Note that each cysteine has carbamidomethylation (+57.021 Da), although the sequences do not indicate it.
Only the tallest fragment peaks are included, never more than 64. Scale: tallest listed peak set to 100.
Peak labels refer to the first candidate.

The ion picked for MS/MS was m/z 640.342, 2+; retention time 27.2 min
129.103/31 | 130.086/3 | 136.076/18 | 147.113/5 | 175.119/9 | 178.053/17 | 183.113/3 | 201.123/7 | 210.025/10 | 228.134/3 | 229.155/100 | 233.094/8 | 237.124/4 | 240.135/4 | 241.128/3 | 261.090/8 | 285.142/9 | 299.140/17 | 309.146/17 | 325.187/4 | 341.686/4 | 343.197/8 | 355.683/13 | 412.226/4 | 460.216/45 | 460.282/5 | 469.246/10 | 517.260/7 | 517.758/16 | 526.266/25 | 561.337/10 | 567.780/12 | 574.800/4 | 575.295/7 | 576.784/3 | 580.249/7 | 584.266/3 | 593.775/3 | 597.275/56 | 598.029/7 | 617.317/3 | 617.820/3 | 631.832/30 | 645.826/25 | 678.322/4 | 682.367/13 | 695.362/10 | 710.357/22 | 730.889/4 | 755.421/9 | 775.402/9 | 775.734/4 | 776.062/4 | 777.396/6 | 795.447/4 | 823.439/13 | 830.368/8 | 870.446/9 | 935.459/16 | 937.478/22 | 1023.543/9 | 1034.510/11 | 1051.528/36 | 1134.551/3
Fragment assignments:
| m/z | ion |
|---|---|
| 229.155 | y2 +PL |
| 343.197 | y3 +N |
| 460.216 | b4 |
| 597.275 | b5 +H |
| 299.140 | b5(2+) |
| 710.357 | b6 +I |
| 355.683 | b6(2+) |
| 823.439 | b7 +L |
| 412.226 | b7(2+) |
| 937.478 | b8 +N |
| 469.246 | b8(2+) |
| 1051.528 | b9 +N |
| 526.266 | b9(2+) |
| 574.800 | b10(2+) +P |
| 325.187 | y3-18 |
| 241.128 | b2-17 |
| 580.249 | b5-17 |
| 1034.510 | b9-17 |
| 517.260 | b9-18(2+) |
| 517.758 | b9-17(2+) |
| 682.367 | a6 |
| 795.447 | a7 |
| 631.832 | precursor-17(2+) |
| 228.134 | internal LN |
Interpretation: TRSDHILNNPL
Probability: 0.99
Modifications: none; Molecular formula: C54H90N18O18; Theoretical neutral mass: 1278.6680 Da; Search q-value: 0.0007; Protein match: Uncharacterized protein DDB_G0288155 (DDB_G0288155, Q54JC2); Organism: Dictyostelium discoideum; Residues the ladder does not order: T1-D4

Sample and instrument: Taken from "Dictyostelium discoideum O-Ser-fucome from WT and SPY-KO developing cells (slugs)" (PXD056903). In terms of species, the sample is from Dictyostelium discoideum. Sample conditions: strain: AX3; genotype: wild type; treatment: immunoprecipitation with anti-O-Ser-fucose antibody; extract: anti-FOS immunoprecipitate. The sample was digested using trypsin. How were the spectra acquired? On Q Exactive Plus, using HCD.